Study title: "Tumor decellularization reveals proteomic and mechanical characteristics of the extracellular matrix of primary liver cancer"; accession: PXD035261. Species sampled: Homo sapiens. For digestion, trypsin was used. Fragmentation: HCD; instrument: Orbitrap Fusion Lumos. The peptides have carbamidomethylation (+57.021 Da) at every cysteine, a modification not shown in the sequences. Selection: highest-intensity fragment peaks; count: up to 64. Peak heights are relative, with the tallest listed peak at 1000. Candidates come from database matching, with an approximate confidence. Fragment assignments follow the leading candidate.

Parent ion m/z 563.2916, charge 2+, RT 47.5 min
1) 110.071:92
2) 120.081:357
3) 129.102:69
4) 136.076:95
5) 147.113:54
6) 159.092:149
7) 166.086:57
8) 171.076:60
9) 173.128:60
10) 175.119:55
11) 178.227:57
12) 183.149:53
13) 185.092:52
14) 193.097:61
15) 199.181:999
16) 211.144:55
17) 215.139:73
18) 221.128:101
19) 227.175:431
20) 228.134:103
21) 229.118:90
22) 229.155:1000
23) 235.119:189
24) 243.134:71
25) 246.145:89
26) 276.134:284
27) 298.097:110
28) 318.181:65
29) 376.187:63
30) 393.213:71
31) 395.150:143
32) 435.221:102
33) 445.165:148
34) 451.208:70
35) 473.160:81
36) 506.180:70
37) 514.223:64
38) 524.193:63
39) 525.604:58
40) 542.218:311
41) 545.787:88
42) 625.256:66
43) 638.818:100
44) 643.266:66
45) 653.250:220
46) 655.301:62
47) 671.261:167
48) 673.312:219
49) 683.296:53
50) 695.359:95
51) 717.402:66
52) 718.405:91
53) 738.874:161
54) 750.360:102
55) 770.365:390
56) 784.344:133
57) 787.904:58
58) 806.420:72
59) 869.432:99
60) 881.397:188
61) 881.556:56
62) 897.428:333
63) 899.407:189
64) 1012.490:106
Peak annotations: 229.155 [y2 +PL], 673.312 [y5 +HCF], 770.365 [y6 +P], 899.407 [y7 +E], 1012.490 [y8 +L], 227.175 [b2 +LL], 750.360 [b6], 897.428 [b7 +F], 211.144 [y2-18], 881.397 [y7-18], 199.181 [a2], 869.432 [a7], 215.139 [internal-LE-28], 235.119 [internal-PH], 243.134 [internal-LE], 298.097 [internal-HC], 395.150 [internal-PHC], 445.165 [internal-HCF], 524.193 [internal-EPHC], 542.218 [internal-PHCF], 110.071 [Imm-H], 120.081 [Imm-F]
Peptide matches:
- LLEPHCFPL	firm
PTMs: only the fixed ones
Calculated monoisotopic mass: 1124.5689 Da
Explained intensity: 61%
Backbone bonds with an ion: 6 of 8
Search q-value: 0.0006
Termini: one end was not made by the enzyme
Residues whose order the peaks leave open: H5-C6, P8-L9